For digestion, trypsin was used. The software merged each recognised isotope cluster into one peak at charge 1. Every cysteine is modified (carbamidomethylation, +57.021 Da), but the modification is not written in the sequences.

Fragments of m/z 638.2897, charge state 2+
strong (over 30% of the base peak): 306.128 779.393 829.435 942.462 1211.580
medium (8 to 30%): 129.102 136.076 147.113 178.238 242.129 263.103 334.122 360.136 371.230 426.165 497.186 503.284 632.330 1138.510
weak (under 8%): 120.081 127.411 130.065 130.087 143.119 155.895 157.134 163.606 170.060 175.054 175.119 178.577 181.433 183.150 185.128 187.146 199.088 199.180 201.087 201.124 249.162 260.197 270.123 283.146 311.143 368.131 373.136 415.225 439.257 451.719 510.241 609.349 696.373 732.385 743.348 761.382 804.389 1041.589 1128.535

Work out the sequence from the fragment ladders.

The precursor sits at m/z 638.2897 with charge 2+, so the neutral mass is 1274.565 Da.

With water plus a proton (19.018) as the starting point, the y ladder from the C-terminus reads:
y1 147.113: +128.095 = K
y2 260.197: +113.084 = L/I
y4 503.284: +243.087 = a gap that fits D + Q, or E + N, or G + W (order open)
y5 632.330: +129.046 = E
y6 779.393: +147.063 = F
y7 942.462: +163.069 = Y
y8 1128.535: +186.073 = W
From the final y ion to the whole peptide (MH+): 147.04 = M(+15.99)

b series | from N-terminus | start H+ (1.007):
b2 334.122: +333.115 = a gap that fits M(+15.99) + W (order open)
b3 497.186: +163.064 = Y

These steps get as far as M[Oxidation]WYFE<243.087>LK, leaving the gaps open. I and L are not distinguished.

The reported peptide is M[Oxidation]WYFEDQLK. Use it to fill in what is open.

The gap of 243.087 is DQ, calculated 243.086.
The whole peptide comes to 1274.564 Da, against 1274.565 measured.

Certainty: 99%
Fragment assignments: y_7 (942.46), y_6 (779.39), a_2 (306.13), b_2 (334.12), Imm-Y (136.08), b_3 (497.19), y_5 (632.33), y_1 (147.11), y_4 (503.28), y_3-NH3 (371.23), y_1-H2O (129.10), Imm-F (120.08), y_8 (1128.54), y_6-H2O (761.38), y_2 (260.20), b_2-CH4SO (270.12), int(EDQ) (373.14), y_1-NH3 (130.09)